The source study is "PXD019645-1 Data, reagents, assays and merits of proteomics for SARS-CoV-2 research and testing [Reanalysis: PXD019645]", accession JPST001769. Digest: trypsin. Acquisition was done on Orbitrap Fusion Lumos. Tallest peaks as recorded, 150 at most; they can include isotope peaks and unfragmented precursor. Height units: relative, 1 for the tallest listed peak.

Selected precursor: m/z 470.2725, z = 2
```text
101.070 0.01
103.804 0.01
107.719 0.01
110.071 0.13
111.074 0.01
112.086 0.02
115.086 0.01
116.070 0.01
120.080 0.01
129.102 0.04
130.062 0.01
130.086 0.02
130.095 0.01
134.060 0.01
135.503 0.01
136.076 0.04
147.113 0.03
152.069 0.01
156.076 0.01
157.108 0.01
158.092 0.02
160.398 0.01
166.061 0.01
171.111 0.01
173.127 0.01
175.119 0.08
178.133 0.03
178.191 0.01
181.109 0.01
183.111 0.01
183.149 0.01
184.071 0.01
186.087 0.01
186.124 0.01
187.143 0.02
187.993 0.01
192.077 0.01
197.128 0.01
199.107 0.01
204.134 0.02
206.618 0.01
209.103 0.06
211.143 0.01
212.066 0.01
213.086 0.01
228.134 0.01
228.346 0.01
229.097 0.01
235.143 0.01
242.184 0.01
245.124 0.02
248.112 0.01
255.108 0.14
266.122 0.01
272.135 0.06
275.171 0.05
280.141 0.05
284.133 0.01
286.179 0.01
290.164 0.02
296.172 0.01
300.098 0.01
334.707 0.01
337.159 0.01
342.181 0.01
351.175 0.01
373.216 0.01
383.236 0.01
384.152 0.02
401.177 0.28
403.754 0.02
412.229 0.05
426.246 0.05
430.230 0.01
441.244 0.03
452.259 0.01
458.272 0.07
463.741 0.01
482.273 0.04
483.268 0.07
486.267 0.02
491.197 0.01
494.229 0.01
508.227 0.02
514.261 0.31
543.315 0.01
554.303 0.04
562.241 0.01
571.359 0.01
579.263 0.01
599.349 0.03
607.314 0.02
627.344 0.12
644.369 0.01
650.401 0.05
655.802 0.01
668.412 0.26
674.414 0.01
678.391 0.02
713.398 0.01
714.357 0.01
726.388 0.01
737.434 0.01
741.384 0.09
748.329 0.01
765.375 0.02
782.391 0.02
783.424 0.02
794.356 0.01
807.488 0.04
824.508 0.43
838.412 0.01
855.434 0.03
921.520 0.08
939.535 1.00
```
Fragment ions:
147.113  y1
668.412  y6
334.707  y6^2
824.508  y7
272.135  b2
486.267  b4
129.102  y1-H2O
130.086  y1-NH3
650.401  y6-H2O
807.488  y7-NH3
403.754  y7-H2O^2
255.108  b2-NH3
458.272  a4
939.535  parent
110.071  imm(H)
112.086  imm(R-NH3)
111.074  imm(H)+i
Interpretation: DRLTGLHK (85%)
Monoisotopic mass: 938.5298 Da; Mass error: +0.7 ppm; Matched intensity: 50%; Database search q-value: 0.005; Measured neutral mass: 938.530 Da; Order not fixed by the main ion series: L3-T4, G5-H7